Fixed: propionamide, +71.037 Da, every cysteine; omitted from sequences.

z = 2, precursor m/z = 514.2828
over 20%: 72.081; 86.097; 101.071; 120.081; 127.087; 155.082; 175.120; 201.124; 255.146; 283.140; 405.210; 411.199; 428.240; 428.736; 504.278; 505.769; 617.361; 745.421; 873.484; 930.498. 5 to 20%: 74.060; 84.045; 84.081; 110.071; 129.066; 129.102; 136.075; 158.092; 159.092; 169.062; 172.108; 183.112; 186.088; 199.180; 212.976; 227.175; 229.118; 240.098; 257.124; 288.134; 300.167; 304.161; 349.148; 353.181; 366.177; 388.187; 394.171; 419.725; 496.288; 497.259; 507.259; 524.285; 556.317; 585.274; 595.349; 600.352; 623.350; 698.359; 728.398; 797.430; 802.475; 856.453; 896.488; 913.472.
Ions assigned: 175.120: y(1) +R, 304.161: y(2) +E, 405.210: y(3) +T, 504.278: y(4) +V, 617.361: y(5) +L, 745.421: y(6) +Q, 873.484: y(7) +Q, 930.498: y(8) +G, 155.082: b(2) +PG, 283.140: b(3) +Q, 411.199: b(4) +Q, 524.285: b(5) +L, 623.350: b(6) +V, 158.092: y(1)-NH3, 388.187: y(3)-NH3, 728.398: y(6)-NH3, 856.453: y(7)-NH3, 428.240: y(7)-H2O 2+, 913.472: y(8)-NH3, 394.171: b(4)-NH3, 507.259: b(5)-NH3, 127.087: a(2), 255.146: a(3), 496.288: a(5), 505.769: parent-NH3 2+, 183.112: int VT-H2O, 186.088: int GQ, 201.124: int VT, 257.124: int QQ, 72.081: imm(V), 74.060: imm(T), 84.045: imm(E-H2O), 86.097: imm(L/I), 101.071: imm(Q)
Proposed peptide: PGQQLVTER (prob. 99%)
Modifications: none | Molecular formula: C43H74N14O15 | Error: +5.1 ppm | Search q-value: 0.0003 | Protein: Isoaspartyl peptidase/L-asparaginase (ASRGL1, Q32LE5) | Taxon: Bos taurus

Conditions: Sample from Bos taurus. Peptides were generated by digestion with trypsin. The peptides were measured on Q Exactive HF.